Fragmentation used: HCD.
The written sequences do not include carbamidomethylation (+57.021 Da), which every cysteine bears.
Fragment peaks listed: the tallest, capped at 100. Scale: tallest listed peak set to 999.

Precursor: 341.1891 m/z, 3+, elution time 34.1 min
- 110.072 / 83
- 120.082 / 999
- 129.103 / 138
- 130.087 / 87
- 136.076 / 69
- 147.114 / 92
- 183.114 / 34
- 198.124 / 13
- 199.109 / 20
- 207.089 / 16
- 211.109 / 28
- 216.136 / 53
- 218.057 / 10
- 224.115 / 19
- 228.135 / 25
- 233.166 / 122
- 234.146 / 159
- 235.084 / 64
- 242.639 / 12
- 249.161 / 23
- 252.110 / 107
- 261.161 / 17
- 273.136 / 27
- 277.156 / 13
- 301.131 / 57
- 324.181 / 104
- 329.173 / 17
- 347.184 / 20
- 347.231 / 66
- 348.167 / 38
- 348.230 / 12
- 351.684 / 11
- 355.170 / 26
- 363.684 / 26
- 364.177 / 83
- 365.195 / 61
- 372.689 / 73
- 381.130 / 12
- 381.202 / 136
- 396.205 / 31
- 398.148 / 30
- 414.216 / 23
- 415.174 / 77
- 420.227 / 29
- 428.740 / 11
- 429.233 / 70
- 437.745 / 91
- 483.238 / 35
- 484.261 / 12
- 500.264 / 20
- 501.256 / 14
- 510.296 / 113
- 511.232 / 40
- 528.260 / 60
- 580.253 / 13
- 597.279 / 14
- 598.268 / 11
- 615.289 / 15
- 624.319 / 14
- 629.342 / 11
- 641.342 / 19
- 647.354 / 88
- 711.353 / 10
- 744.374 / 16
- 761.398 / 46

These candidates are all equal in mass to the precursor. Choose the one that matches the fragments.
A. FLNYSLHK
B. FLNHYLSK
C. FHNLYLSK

B - FLNHYLSK.

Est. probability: 0.99
What each peak is:
immonium H: 110.072
immonium F: 120.082
y(1)-H2O: 129.103
y(1)-NH3: 130.087
immonium Y: 136.076
y(1): 147.114
y(2)-H2O: 216.136
NH-CO internal: 224.115
LN internal: 228.135
a(2): 233.166
y(2): 234.146
YL-CO internal: 249.161
NH internal: 252.110
b(2): 261.161
HY-CO internal: 273.136
YL internal: 277.156
HY internal: 301.131
y(5) 2+: 324.181
y(3): 347.231
LNH internal: 365.195
y(6)-NH3 2+: 372.689
y(6) 2+: 381.202
HYL internal: 414.216
NHY internal: 415.174
y(7)-H2O 2+: 428.740
y(7)-NH3 2+: 429.233
y(7) 2+: 437.745
y(4): 510.296
LNHY internal: 528.260
y(5)-H2O: 629.342
y(5): 647.354
y(6)-NH3: 744.374
y(6): 761.398